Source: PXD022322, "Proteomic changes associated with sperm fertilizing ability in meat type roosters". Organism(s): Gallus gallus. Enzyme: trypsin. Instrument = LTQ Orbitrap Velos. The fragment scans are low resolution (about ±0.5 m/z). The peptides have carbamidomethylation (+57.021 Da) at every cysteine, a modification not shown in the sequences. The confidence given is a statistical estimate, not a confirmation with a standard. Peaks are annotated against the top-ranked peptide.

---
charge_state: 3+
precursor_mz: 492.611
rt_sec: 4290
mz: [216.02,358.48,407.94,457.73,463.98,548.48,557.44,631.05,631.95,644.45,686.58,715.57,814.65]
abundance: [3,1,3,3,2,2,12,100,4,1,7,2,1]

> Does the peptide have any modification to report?
Modifications to report: none.

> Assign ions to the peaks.
715.57: y6
814.65: y7
557.44: y10^2
631.05: y11^2
216.02: b2
457.73: y12-H2O^3

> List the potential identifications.
SQFEGIVADLIKR (prob. 99%)